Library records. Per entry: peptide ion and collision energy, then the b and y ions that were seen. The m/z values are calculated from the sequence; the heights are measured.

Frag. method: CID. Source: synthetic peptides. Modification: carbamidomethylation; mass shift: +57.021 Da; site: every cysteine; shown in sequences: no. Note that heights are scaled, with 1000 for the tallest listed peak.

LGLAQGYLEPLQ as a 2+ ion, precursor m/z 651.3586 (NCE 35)
    260.160; 210 y2
    284.197; 40 b3
    355.234; 20 b4
    357.213; 630 y3
    483.293; 70 b5
    486.256; 450 y4
    540.314; 40 b6
    599.340; 190 y5
    703.377; 150 b7
    762.403; 40 y6
    816.461; 570 b8
    819.425; 130 y7
    945.504; 1000 b9
    947.483; 110 y8
    1018.520; 20 y9
    1042.557; 130 b10
    1155.641; 750 b11

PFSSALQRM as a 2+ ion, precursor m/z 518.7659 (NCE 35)
    245.128; 269 b2
    306.159; 77 y2
    332.160; 154 b3
    419.193; 38 b4
    434.218; 192 y3
    444.240; 461 b8^2
    490.230; 115 b5
    547.302; 269 y4
    603.314; 77 b6
    618.339; 154 y5
    705.371; 192 y6
    792.403; 1000 y7
    939.472; 115 y8

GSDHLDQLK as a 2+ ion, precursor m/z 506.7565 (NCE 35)
    147.113; 36 y1
    260.197; 179 y2
    377.216; 1000 y6^2
    388.255; 357 y3
    397.147; 214 b4
    434.730; 428 y7^2
    478.246; 107 y8^2
    616.366; 607 y5
    625.258; 643 b6
    753.425; 536 y6
    866.400; 571 b8
    868.452; 107 y7

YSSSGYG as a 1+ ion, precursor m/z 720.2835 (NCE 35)
    239.103; 40 y2
    251.103; 30 b2
    296.124; 30 y3
    338.135; 20 b3
    383.156; 100 y4
    425.167; 60 b4
    470.188; 250 y5
    482.188; 190 b5
    557.220; 60 y6
    645.251; 1000 b6

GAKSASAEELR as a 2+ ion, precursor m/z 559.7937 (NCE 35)
    175.119; 50 y1
    257.161; 80 b3
    287.153; 20 b7^2
    288.203; 230 y2
    344.193; 120 b4
    351.674; 10 b8^2
    415.230; 130 b5
    416.196; 50 b9^2
    417.246; 80 y3
    431.717; 10 y8^2
    472.738; 20 b10^2
    495.764; 510 y9^2
    502.262; 100 b6
    531.283; 70 y10^2
    546.288; 100 y4
    573.299; 30 b7
    617.325; 150 y5
    702.342; 40 b8
    704.357; 490 y6
    775.394; 510 y7
    831.384; 180 b9
    862.427; 1000 y8
    944.468; 60 b10
    990.521; 20 y9

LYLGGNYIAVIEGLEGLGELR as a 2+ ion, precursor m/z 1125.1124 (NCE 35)
    417.246; 90 y3
    447.260; 50 b4
    474.267; 210 y4
    587.351; 30 y5
    618.325; 30 b6
    642.862; 10 y12^2
    644.373; 310 y6
    734.922; 40 y14^2
    773.415; 270 y7
    781.388; 80 b7
    816.454; 40 y15^2
    873.475; 50 y16^2
    886.499; 130 y8
    894.472; 190 b8
    901.986; 50 y17^2
    930.497; 90 y18^2
    943.521; 700 y9
    965.509; 130 b9
    987.039; 170 y19^2
    1064.578; 330 b10
    1068.570; 40 y20^2
    1072.563; 700 y10
    1177.662; 180 b11
    1185.647; 1000 y11
    1284.716; 400 y12
    1306.704; 230 b12
    1355.753; 870 y13
    1363.726; 110 b13
    1468.837; 320 y14
    1476.810; 150 b14
    1605.852; 190 b15
    1631.900; 80 y15
    1662.874; 40 b16
    1745.943; 40 y16
    1775.958; 100 b17
    1802.965; 20 y17
    1832.979; 30 b18
    1859.986; 40 y18
    1962.022; 40 b19

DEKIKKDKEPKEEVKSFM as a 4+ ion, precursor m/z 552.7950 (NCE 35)
    245.077; 51 b2
    297.127; 77 y2
    370.686; 26 y6^2
    371.727; 154 b6^2
    372.208; 77 b9^3
    373.172; 77 b3
    384.159; 26 y3
    429.240; 103 b7^2
    447.258; 205 b11^3
    451.236; 103 y11^3
    486.256; 179 b4
    489.578; 77 y12^3
    490.272; 256 b12^3
    493.287; 154 b8^2
    499.255; 103 y8^2
    512.254; 179 y4
    532.276; 308 y13^3
    533.286; 308 b13^3
    557.809; 128 b9^2
    566.309; 51 b14^3
    574.975; 77 y14^3
    606.335; 103 b10^2
    609.007; 282 b15^3
    611.322; 308 y5
    612.302; 487 y10^2
    614.351; 103 b5
    638.018; 179 b16^3
    655.368; 308 y16^3
    670.383; 436 b11^2
    676.350; 359 y11^2
    687.041; 1000 b17^3
    733.863; 333 y12^2
    734.904; 128 b12^2
    740.365; 154 y6
    742.446; 128 b6
    797.911; 51 y13^2
    799.425; 51 b13^2
    848.959; 128 b14^2
    857.473; 77 b7
    861.958; 26 y14^2
    869.407; 256 y7
    913.007; 77 b15^2
    1094.555; 26 y9

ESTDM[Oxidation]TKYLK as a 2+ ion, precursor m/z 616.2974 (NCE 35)
    217.082; 36 b2
    260.197; 143 y2
    400.223; 250 y6^2
    423.260; 428 y3
    433.157; 71 b4
    457.736; 107 y7^2
    486.703; 71 b8^2
    508.260; 679 y8^2
    543.245; 179 b9^2
    551.355; 1000 y4
    580.192; 107 b5
    652.403; 250 y5
    681.240; 71 b6
    799.438; 286 y6
    809.335; 71 b7
    914.465; 107 y7
    972.398; 179 b8
    1015.513; 107 y8
    1085.482; 500 b9

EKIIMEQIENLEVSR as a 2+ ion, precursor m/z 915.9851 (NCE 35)
    258.145; 24 b2
    262.151; 59 y2
    361.219; 165 y3
    371.229; 365 b3
    436.731; 24 b7^2
    480.261; 35 y8^2
    484.313; 188 b4
    490.262; 306 y4
    544.291; 59 y9^2
    557.794; 24 b9^2
    603.346; 153 y5
    615.353; 165 b5
    671.358; 24 b11^2
    674.332; 82 y11^2
    717.389; 506 y6
    730.874; 59 y12^2
    735.879; 47 b12^2
    744.396; 188 b6
    785.413; 82 b13^2
    787.416; 141 y13^2
    828.929; 71 b14^2
    846.432; 835 y7
    851.464; 376 y14^2
    872.455; 341 b7
    959.516; 577 y8
    985.539; 235 b8
    1087.574; 588 y9
    1114.581; 212 b9
    1216.617; 847 y10
    1228.624; 59 b10
    1341.708; 153 b11
    1347.657; 1000 y11
    1460.741; 635 y12
    1470.751; 165 b12
    1569.819; 153 b13
    1573.825; 224 y13
    1656.851; 59 b14

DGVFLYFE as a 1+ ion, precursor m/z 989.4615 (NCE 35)
    295.129; 20 y2
    419.193; 70 b4
    458.192; 40 y3
    532.277; 370 b5
    571.276; 110 y4
    695.340; 900 b6
    718.345; 140 y5
    817.413; 20 y6
    842.408; 1000 b7
    874.435; 20 y7

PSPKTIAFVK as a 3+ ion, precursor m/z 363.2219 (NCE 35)
    147.113; 80 y1
    185.092; 320 b2
    197.128; 170 y3^2
    205.624; 70 b4^2
    232.647; 10 y4^2
    246.181; 30 y2
    256.147; 80 b5^2
    282.145; 10 b3
    289.189; 220 y5^2
    312.689; 170 b6^2
    339.713; 230 y6^2
    348.208; 130 b7^2
    393.250; 160 y3
    403.760; 50 y7^2
    410.240; 540 b4
    421.742; 70 b8^2
    452.287; 1000 y8^2
    464.287; 870 y4
    471.276; 40 b9^2
    495.803; 540 y9^2
    511.287; 40 b5
    577.371; 320 y5
    624.372; 10 b6
    678.419; 150 y6
    842.477; 30 b8

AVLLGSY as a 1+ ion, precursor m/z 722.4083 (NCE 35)
    269.113; 40 y2
    284.197; 210 b3
    326.135; 40 y3
    397.281; 260 b4
    439.219; 270 y4
    454.302; 250 b5
    541.334; 1000 b6
    552.303; 350 y5

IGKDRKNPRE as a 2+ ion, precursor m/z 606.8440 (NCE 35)
    299.208; 35 b3
    400.230; 631 y6^2
    401.214; 456 y3
    414.235; 70 b4
    457.744; 35 y7^2
    515.257; 123 y4
    521.791; 35 y8^2
    533.317; 1000 b9^2
    550.302; 35 y9^2
    570.336; 88 b5
    643.352; 158 y5
    698.431; 88 b6
    799.453; 70 y6
    812.474; 105 b7